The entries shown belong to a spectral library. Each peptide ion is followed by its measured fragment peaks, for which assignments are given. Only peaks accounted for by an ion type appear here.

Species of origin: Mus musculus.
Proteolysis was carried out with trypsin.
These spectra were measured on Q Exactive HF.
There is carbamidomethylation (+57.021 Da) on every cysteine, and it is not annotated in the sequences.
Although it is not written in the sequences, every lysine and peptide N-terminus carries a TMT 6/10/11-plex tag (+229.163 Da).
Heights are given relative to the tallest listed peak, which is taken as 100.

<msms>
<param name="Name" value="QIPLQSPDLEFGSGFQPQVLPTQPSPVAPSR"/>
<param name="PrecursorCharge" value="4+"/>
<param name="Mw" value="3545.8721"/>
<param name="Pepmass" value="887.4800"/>
<m_z>101.072 120.081 169.098 175.119 185.092 198.124 213.087 226.119 230.171 243.134 268.166 300.119 309.156 325.187 326.171 327.166 330.234 339.203 342.178 358.229 359.204 430.242 438.272 443.319 452.252 455.215 471.314 626.364 653.456 681.451 713.395 781.515 809.510 810.448 878.534 896.543 1039.553 1108.623 1118.597 1136.609 1249.693 1350.755 1573.872</m_z>
<intensity>20 38 7 9 10 7 28 46 29 6 5 15 11 31 10 9 7 8 9 50 15 12 7 15 6 11 100 17 7 35 6 7 41 58 7 35 6 14 7 72 16 6 10</intensity>
<label>"imm Q" "imm F" "int AP" "y1+" "int SP" "int QP-CO" "int PD" "int QP" "whole tag" "int LE" "int PVA" "int SPD" "int PTQ-H2O" "int PQV" "int PDL" "int PTQ" "a1+" "int PLQ" "y3-NH3+" "b1+" "y3+" "y4+" "int PQVL" "a2+" "int PSPVA" "int PDLE" "b2+" "y6+" "a4+" "b4+" "y7+" "a5+" "b5+" "y8+" "b6-H2O+" "b6+" "y10+" "b8+" "y11-H2O+" "y11+" "y12+" "b10+" "y15+"</label>
</msms>
Match confidence: 0.99

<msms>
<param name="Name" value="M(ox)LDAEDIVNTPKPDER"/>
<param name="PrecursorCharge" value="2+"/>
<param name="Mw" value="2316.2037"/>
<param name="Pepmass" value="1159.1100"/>
<m_z>112.087 175.119 230.171 286.151 287.135 304.162 377.206 426.292 516.242 541.319 605.318 612.356 667.399 670.407 699.404 741.401 856.426 856.955 920.426 953.529 969.510 970.556 1054.579 1068.581 1071.603 1127.113 1168.615 1182.624 1185.646 1283.677 1284.711 1397.797 1512.823 1712.906</m_z>
<intensity>3 28 68 5 5 100 11 11 16 72 7 12 14 3 5 14 58 3 6 7 15 21 3 9 7 33 5 8 11 4 10 18 5 10</intensity>
<label>"imm R-NH3" "y1+" "whole tag" "y2-H2O+" "y2-NH3+" "y2+" "b1+" "b2-CH4SO+" "y4+" "b3-CH4SO+" "b3+" "b4-CH4SO+" "int PKPD" "int NTPK" "y10++" "b5-CH4SO+" "b6-CH4SO+" "y13++" "b6+" "y6-NH3+" "b7-CH4SO+" "y6+" "y7-NH3+" "b8-CH4SO+" "y7+" "p-CH4SO++" "y8-NH3+" "b9-CH4SO+" "y8+" "b10-CH4SO+" "y9+" "y10+" "y11+" "y13+"</label>
</msms>
Match confidence: 0.99